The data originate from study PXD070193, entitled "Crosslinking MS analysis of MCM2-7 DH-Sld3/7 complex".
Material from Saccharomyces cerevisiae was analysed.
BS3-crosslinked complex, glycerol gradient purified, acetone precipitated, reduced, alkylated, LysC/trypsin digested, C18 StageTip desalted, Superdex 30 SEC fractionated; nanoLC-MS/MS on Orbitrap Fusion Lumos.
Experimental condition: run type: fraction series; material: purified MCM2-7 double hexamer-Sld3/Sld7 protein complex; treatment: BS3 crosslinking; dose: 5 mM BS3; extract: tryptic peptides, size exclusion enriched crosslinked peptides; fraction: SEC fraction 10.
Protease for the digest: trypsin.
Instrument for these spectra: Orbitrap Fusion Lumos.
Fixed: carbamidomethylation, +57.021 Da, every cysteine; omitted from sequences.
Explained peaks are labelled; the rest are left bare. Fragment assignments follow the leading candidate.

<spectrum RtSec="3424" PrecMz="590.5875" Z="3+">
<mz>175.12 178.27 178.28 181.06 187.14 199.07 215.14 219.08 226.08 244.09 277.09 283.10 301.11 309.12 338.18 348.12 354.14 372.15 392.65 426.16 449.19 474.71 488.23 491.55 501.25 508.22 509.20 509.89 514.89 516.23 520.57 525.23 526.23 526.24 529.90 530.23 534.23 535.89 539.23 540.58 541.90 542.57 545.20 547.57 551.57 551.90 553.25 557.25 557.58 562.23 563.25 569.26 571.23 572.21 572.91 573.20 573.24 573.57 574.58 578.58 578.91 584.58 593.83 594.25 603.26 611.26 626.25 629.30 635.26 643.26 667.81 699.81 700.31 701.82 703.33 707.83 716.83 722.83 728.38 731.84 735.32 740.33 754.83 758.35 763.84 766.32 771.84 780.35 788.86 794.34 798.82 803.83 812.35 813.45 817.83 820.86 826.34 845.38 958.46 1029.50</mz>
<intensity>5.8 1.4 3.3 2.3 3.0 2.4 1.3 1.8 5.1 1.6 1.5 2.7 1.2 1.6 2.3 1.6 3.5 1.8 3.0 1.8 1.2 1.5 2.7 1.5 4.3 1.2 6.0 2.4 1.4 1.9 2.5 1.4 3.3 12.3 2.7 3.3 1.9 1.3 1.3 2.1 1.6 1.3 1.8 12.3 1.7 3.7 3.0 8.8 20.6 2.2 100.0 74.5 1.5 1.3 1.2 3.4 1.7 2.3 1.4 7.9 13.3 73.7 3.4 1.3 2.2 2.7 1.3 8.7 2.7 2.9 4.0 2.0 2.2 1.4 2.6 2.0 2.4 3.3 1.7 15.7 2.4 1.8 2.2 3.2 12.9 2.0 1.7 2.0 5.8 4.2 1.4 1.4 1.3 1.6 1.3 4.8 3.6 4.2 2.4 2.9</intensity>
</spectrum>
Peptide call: no peptide assigned